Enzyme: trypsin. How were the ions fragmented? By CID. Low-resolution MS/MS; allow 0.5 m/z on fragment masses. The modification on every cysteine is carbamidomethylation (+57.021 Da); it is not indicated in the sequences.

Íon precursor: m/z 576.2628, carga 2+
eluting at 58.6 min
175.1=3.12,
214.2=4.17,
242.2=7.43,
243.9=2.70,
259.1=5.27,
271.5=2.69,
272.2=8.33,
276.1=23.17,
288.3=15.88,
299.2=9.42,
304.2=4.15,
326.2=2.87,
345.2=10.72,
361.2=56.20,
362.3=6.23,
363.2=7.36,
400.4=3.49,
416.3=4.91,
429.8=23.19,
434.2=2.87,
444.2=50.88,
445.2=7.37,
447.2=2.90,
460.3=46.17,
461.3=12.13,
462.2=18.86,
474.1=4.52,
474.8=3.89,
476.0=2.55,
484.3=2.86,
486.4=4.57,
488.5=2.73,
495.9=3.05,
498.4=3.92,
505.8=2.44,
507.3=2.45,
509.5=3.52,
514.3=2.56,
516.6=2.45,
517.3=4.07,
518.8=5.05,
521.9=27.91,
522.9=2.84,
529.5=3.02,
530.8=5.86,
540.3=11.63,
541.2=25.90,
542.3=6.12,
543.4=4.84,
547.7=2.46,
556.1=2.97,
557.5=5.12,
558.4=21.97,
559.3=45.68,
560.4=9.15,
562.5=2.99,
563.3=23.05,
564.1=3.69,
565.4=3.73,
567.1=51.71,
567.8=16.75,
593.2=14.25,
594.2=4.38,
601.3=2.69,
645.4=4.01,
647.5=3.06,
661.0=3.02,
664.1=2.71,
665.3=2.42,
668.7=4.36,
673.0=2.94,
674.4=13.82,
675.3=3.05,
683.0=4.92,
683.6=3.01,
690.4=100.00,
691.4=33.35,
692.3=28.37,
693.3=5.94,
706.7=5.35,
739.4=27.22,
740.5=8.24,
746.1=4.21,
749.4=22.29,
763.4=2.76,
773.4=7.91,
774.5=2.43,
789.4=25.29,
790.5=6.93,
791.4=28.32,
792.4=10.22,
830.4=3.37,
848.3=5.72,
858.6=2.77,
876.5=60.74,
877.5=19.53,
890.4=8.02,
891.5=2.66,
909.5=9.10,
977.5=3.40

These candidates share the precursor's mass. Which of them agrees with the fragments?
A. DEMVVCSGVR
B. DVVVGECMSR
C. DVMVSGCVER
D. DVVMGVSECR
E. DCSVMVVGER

The answer is E. b and y ions that find a matching peak: 4 for A, 5 for B, 8 for C, 5 for D and 17 for E.

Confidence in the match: 99%
Annotation:
m/z 175.1: y1
m/z 276.1: b2
m/z 304.2: y2
m/z 345.2: b3-H2O
m/z 361.2: y3
m/z 362.3: y3 isotope
m/z 363.2: b3
m/z 434.2: a4
m/z 444.2: b4-H2O
m/z 460.3: y4
m/z 461.3: y4 isotope
m/z 462.2: b4
m/z 559.3: y5
m/z 560.4: y5 isotope
m/z 567.1: p-H2O++
m/z 593.2: b5
m/z 594.2: b5 isotope
m/z 674.4: b6-H2O
m/z 675.3: b6-H2O isotope
m/z 690.4: y6
m/z 691.4: y6 isotope
m/z 773.4: b7-H2O
m/z 774.5: b7-H2O isotope
m/z 789.4: y7
m/z 790.5: y7 isotope
m/z 791.4: b7
m/z 792.4: b7 isotope
m/z 830.4: b8-H2O
m/z 848.3: b8
m/z 858.6: y8-H2O
m/z 876.5: y8
m/z 877.5: y8 isotope
m/z 977.5: b9